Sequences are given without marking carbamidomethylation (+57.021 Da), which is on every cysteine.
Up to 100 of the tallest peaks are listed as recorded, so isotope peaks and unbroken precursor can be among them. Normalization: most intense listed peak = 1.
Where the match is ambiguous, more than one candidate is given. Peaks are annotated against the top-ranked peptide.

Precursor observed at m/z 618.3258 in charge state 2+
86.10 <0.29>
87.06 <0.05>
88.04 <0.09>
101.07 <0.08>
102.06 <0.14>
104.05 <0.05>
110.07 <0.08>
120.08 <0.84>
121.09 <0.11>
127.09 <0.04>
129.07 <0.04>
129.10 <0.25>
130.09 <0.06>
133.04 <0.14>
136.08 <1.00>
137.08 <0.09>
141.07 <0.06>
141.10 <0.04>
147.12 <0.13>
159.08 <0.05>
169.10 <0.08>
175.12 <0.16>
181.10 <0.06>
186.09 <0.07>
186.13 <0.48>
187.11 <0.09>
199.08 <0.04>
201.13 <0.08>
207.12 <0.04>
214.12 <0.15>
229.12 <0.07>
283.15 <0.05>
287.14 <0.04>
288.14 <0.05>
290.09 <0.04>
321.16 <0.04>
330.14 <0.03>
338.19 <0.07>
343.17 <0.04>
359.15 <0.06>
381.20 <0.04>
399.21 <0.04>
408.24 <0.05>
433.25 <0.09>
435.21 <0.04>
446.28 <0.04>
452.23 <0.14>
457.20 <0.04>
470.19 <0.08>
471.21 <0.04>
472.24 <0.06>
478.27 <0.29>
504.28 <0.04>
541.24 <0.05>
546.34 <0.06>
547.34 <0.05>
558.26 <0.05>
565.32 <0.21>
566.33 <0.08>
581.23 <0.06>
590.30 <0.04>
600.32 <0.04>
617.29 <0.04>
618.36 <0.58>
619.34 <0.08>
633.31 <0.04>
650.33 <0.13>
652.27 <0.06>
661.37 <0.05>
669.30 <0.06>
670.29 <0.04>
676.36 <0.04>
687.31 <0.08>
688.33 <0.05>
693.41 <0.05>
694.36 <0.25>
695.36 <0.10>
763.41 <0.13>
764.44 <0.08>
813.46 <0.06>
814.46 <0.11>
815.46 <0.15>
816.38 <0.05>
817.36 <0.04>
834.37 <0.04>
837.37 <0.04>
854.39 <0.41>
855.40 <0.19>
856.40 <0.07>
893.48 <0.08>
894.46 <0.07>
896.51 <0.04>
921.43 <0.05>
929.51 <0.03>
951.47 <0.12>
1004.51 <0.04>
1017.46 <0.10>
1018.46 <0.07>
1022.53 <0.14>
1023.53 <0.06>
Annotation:
mz,ion
120.08,imm. F
186.13,a2
86.10,imm. L/I
129.10,y1-H2O
214.12,b2
1022.53,y9
102.06,imm. E
147.12,y1
121.09,imm. F 13C
433.25,y4
893.48,y8
764.44,y7
201.13,y2-NH3
130.09,y1-NH3
546.34,y5
1023.53,y9 13C
87.06,a1
693.41,y6
287.14,internal NTA
343.17,b3
1004.51,y9-H2O
What it could be:
1) NVEEAFINTAK | 0.90
Formula: C54H86N14O19
Theoretical neutral mass: 1234.6194 Da
Bonds covered: 7 of 10
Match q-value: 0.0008

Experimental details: The specimen is from Homo sapiens. Sample conditions: strain: HK-2; material: cells; treatment: sodium oxalate. Protein cleavage by trypsin. Instrument and fragmentation method: Q Exactive, HCD.